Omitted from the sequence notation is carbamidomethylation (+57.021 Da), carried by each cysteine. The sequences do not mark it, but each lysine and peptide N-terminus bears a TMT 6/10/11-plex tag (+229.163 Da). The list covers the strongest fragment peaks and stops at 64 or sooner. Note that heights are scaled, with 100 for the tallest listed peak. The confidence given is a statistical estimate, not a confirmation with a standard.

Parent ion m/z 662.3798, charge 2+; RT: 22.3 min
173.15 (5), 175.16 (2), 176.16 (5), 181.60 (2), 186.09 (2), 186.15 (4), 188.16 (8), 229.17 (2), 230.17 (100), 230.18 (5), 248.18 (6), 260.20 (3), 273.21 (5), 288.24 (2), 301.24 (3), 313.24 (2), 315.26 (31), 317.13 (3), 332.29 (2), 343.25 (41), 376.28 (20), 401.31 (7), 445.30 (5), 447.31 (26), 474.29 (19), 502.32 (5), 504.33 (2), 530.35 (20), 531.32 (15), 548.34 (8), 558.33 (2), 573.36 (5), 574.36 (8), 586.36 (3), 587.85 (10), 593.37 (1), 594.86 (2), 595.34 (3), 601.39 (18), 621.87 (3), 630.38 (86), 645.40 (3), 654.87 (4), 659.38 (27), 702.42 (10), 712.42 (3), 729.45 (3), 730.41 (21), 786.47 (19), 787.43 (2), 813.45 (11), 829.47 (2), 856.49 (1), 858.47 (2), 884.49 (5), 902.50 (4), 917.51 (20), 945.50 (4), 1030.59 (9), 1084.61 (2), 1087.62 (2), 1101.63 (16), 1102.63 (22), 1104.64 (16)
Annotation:
230.17: cleaved tag
630.38: precursor-CH4SO^2
343.25: b1
315.26: a1
659.38: b4
447.31: y2
730.41: b5
917.51: y7-CH4SO
376.28: y1
530.35: y3-CH4SO
786.47: y6-CH4SO
474.29: b2
601.39: y4-CH4SO
531.32: b3
813.45: b6-CH4SO
702.42: a5
884.49: b7-CH4SO
317.13: internal-MGQ
729.45: y5-CH4SO
Sequence: LMGQAM(ox)AK (confident)
Mods: oxidation on M6
Elemental formula: C51[13C]8H104N12[15N]2O15S2
Calculated mass: 1322.7456 Da
Explained intensity: 70%
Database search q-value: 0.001
Order not shown by the fragments: none

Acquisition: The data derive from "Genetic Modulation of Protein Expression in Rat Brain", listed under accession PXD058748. The specimen is from Rattus norvegicus. The digestion used trypsin. Setup: Orbitrap Fusion, HCD.